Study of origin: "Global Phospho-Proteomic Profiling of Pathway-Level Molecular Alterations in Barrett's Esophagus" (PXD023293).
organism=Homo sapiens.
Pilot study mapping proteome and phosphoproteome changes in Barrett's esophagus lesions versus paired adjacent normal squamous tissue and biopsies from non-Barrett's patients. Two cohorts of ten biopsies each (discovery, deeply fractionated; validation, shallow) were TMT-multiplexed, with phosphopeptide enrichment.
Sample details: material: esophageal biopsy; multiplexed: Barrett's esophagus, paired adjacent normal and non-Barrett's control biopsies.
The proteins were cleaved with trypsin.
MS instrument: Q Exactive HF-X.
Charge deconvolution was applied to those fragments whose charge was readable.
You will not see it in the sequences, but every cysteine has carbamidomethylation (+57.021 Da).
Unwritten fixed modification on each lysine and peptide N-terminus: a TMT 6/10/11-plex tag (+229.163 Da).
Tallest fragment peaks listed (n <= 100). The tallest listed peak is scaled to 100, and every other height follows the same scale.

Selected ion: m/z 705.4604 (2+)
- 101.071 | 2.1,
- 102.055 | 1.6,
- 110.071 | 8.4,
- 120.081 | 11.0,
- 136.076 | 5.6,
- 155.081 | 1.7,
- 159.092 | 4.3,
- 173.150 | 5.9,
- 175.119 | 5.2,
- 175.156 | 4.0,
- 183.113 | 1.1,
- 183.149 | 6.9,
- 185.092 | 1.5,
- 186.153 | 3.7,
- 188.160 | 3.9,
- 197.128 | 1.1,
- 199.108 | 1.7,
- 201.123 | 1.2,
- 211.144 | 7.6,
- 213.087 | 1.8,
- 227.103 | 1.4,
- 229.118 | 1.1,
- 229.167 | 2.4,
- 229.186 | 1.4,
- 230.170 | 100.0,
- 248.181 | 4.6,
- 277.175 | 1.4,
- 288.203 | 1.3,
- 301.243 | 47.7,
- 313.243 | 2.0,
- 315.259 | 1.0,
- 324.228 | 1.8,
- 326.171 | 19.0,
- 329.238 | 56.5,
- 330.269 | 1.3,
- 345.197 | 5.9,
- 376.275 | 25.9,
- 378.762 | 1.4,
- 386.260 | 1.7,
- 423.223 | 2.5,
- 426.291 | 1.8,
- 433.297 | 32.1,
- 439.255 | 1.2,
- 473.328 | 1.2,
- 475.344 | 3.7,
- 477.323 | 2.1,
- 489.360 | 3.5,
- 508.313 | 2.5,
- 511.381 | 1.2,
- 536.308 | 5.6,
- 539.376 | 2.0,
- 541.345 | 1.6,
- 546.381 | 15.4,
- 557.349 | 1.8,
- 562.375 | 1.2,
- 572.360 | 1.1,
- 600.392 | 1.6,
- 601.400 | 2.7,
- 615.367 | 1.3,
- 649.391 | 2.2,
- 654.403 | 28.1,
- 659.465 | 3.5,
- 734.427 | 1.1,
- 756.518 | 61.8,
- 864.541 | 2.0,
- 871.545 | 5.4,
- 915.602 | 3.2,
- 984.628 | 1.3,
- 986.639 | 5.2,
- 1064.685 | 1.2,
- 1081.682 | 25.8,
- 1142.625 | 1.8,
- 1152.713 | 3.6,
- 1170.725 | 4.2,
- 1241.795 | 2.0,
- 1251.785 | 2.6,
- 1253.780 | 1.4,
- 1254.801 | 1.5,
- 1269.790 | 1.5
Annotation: 376.28 y1 +K, 433.30 y2 +G, 546.38 y3 +I, 659.47 y4 +L, 756.52 y5 +P, 378.76 y5++, 871.55 y6 +D, 984.63 y7 +L, 1081.68 y8 +P, 541.35 y8++, 329.24 b1 +V, 426.29 b2 +P, 539.38 b3 +L, 654.40 b4 +D, 864.54 b6 +PL, 301.24 a1, 511.38 a3, 183.15 PL-CO internal, 185.09 DP-CO internal, 201.12 LD-CO internal, 211.14 PL internal, 213.09 DP internal, 229.12 LD internal, 324.23 PLI internal, 326.17 PLD internal, 423.22 PLDP internal, 439.26 LDPL internal, 536.31 PLDPL internal, 649.39 PLDPLI internal, 230.17 tag ion
Best match: VPLDPLIGK
Estimated confidence: confident
Monoisotopic mass: 1408.9059 Da
Precursor error: +0.2 ppm
Matched intensity: 77%
Bonds covered: 8 of 8
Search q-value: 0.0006
From protein: Cytosolic Fe-S cluster assembly factor NUBP1 (NUBP1, P53384)
Residues: 267-275
Protein's organism: Homo sapiens
Observed mass: 1408.906 Da